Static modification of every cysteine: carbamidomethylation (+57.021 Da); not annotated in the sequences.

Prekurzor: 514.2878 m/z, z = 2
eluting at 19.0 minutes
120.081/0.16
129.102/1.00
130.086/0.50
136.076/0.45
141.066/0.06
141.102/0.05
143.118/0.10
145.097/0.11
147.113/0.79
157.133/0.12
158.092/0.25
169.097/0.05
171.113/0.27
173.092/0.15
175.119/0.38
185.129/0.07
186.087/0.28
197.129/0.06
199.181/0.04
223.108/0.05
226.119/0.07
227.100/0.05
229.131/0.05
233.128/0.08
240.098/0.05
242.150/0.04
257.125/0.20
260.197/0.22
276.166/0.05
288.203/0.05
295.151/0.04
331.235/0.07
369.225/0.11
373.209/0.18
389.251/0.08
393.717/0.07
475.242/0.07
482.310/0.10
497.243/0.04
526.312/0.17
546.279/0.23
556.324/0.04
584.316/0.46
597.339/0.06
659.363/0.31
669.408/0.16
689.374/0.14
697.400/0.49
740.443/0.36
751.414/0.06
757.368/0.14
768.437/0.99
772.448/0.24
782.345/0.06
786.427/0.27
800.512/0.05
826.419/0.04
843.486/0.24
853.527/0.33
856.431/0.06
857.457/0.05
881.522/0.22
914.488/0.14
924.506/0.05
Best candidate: LGAPYHLTR [confident, 99%]
Monoisotopic mass: 1026.5611 Da | Intensity explained: 21% | Neutral mass: 1026.561 Da
Assignments:
- 136.076: imm Y
- 143.118: a2
- 158.092: y1-17
- 171.113: b2
- 175.119: y1
- 226.119: int(GAP)
- 242.150: b3
- 276.166: y2
- 389.251: y3
- 393.717: y6(2+)
- 526.312: y4
- 689.374: y5
- 786.427: y6
- 857.457: y7
- 914.488: y8

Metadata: Protein cleavage by trypsin. Spectra were acquired by HCD fragmentation; the instrument was Q Exactive HF.